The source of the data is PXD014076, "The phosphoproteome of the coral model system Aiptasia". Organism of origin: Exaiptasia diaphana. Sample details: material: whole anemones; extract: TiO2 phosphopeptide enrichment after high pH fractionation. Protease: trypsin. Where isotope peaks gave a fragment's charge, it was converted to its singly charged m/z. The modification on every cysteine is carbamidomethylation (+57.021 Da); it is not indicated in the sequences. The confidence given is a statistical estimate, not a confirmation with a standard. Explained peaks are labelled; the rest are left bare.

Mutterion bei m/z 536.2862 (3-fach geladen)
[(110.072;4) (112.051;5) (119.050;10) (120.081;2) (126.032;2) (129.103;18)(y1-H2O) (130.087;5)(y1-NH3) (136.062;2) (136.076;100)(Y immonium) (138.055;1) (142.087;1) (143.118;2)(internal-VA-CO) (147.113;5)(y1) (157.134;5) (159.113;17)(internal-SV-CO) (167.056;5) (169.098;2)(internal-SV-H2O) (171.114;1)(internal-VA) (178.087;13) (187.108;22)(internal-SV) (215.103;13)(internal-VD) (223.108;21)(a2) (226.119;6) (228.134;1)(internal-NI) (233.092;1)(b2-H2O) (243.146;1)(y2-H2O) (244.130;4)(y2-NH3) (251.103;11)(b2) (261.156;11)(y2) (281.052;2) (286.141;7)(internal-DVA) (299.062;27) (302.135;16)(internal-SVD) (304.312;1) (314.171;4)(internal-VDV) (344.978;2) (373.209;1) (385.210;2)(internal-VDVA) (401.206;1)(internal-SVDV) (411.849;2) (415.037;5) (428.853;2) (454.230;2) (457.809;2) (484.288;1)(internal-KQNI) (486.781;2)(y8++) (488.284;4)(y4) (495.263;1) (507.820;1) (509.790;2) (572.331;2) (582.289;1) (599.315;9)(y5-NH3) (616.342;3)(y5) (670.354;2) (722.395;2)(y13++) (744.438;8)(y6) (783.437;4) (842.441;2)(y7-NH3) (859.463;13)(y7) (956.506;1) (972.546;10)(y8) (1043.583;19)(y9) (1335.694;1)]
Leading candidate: YSVDVALDKQNINK
P(correct): 0.99
PTMs: none | Chemical formula: C70H115N19O24 | Bond coverage: 10 of 13 | Organism: Exaiptasia diaphana | Measured neutral mass: 1605.837 Da | Order taken from the database: V3-V5, N11-I12